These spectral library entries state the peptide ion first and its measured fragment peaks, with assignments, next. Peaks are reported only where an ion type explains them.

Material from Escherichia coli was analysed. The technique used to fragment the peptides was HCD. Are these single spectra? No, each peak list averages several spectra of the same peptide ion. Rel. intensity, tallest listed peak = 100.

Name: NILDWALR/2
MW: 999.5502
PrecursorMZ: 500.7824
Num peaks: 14
86.0971 100 imm L/I
87.0559 3 a1
88.0399 12 imm D
159.0917 5 imm W
175.1191 14 y1
200.1395 84 a2
201.1234 7 LD-CO internal
228.1344 17 b2
229.1181 3 LD internal
288.2030 7 y2
359.2401 4 y3
545.3196 24 y4
660.3450 17 y5
773.4304 35 y6
Certainty: secure

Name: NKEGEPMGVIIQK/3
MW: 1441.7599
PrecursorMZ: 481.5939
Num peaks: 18
101.0714 35 imm Q
102.0554 26 imm E
104.0533 21 imm M
129.1024 100 y1-H2O
130.0865 33 y1-NH3
147.1128 54 y1
257.1608 21 y2-H2O
258.1447 36 y2-NH3
270.1812 35 GVI internal
275.1713 32 y2
328.1557 24 b6²⁺
388.2556 37 y3
443.2665 14 y8²⁺
501.3401 39 y4
540.2408 13 b5-H2O
558.2521 63 b5
657.4299 79 y6
788.4711 19 y7
Certainty: secure